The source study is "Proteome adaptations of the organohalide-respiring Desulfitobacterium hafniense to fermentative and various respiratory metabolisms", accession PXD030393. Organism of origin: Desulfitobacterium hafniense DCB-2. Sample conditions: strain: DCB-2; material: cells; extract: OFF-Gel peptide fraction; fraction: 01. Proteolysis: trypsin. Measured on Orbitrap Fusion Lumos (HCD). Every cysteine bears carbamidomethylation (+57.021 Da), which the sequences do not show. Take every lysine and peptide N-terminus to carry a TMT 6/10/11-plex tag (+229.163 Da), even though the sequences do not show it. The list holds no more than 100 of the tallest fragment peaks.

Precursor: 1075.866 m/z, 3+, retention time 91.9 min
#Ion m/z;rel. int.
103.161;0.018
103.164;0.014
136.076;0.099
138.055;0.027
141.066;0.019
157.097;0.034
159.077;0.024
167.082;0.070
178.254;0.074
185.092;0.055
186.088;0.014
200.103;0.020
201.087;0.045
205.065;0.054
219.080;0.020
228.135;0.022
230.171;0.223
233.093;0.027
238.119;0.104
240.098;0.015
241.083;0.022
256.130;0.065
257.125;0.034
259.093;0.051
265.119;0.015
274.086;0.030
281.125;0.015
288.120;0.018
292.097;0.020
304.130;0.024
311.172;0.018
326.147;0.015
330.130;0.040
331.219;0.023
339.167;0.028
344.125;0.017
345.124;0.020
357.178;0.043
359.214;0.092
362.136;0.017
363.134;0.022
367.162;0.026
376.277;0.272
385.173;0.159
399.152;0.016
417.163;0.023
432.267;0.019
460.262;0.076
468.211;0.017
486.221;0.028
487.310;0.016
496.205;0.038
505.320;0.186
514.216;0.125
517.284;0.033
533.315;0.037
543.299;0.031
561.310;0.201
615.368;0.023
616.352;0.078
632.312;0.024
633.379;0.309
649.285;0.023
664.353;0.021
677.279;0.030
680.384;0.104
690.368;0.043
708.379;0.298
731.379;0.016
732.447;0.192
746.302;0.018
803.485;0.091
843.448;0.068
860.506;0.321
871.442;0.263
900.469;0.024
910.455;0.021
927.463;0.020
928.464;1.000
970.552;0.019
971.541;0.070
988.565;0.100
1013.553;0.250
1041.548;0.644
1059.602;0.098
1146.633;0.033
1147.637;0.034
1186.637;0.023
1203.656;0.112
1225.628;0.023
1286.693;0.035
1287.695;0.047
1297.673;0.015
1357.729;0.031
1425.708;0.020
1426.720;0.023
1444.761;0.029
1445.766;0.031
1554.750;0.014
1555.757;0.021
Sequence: ETTFYGIPSAEEYSAM(+15.99)GSAQGAVQEK - high, 99%
Mods: oxidation on M16 | Backbone bonds with an ion: 20 of 25 | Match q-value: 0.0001 | Protein match: Uncharacterized protein (Dhaf_0992, B8FYG5) | Protein positions: 365-390 | Species: Desulfitobacterium hafniense | Residues the ladder does not order: P8-S9, A10-E11, Y13-M16
Annotation: 136.076: imm. Y, 141.066: int. SA-18, 157.097: int. PS-28, 159.077: int. SA, 167.082: int. PS-18, 185.092: int. PS, 186.088: int. QG, 200.103: int. AQ, 201.087: int. AE, 205.065: int. M(+15.99)G, 219.080: int. AM(+15.99), 228.135: int. VQ, 230.171: whole tag, 238.119: int. PSA-18, 241.083: int. EE-18, 256.130: int. PSA, 257.125: int. AQG, 259.093: int. EE, 274.086: int. M(+15.99)GS-18, 288.120: int. SAE, 292.097: int. M(+15.99)GS, 330.130: int. AEE, 331.219: a1, 339.167: int. VQE-18, 357.178: int. VQE, 359.214: b1, 363.134: int. SAM(+15.99)G, 376.277: y1, 385.173: int. PSAE, 417.163: int. SAEE, 432.267: a2, 460.262: b2, 487.310: y2-18, 505.320: y2, 514.216: int. PSAEE, 533.315: a3, 543.299: b3-18, 561.310: b3, 615.368: y3-18, 616.352: y3-17, 633.379: y3, 677.279: int. PSAEEY, 680.384: a4, 690.368: b4-18, 708.379: b4, 732.447: y4, 803.485: y5, 843.448: a5, 860.506: y6, 871.442: b5, 900.469: a6, 910.455: b6-18, 928.464: b6, 970.552: y7-18, 971.541: y7-17, 988.565: y7, 1013.553: a7, 1041.548: b7, 1059.602: y8, 1146.633: y9, 1147.637: y9 isotope, 1186.637: y10-17, 1203.656: y10, 1225.628: b9, 1286.693: y11-64, 1287.695: y11-64 isotope, 1357.729: y12-64, 1425.708: b11, 1426.720: b11 isotope, 1444.761: y13-64, 1445.766: y13-64 isotope, 1554.750: b12, 1555.757: b12 isotope